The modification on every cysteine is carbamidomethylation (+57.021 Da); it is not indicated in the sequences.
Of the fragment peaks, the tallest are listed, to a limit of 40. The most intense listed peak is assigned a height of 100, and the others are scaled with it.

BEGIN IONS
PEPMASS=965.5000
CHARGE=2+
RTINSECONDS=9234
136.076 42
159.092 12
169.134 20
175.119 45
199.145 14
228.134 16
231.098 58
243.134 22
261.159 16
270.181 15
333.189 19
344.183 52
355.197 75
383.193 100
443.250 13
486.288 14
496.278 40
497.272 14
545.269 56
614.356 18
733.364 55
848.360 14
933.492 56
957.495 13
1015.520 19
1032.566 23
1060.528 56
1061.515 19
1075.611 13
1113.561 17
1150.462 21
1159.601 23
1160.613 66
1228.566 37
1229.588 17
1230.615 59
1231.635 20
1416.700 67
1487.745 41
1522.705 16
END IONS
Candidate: TELVAWAVSNWKPDSAR
Probability: 99%
Formula: C87H132N24O26
Precursor error: +5.7 ppm
Intensity explained: 44%
Cleavages seen: 11 of 16
Measured neutral mass: 1928.985 Da
Stretches of unproven order: T1-E2, N10-K12, P13-D14, S15-A16
Annotated peaks:
immonium W	159.092
y_1	175.119
b_2	231.098
int(EL)	243.134
y_3	333.189
b_3	344.183
b_4	443.250
b_5-H2O	496.278
y_5	545.269
b_9	957.495
y_9	1060.528
y_10	1159.601
y_11	1230.615
y_12	1416.700
y_13	1487.745

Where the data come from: Organism of origin: Homo sapiens. Sample details: material: colon mucosa biopsy (sigmoid); clinical group: ulcerative colitis (non-inflamed tissue); method: nanoLC C18, Q Exactive Plus, positive DDA, label-free. Protease for the digest: trypsin. Ions fragmented via HCD.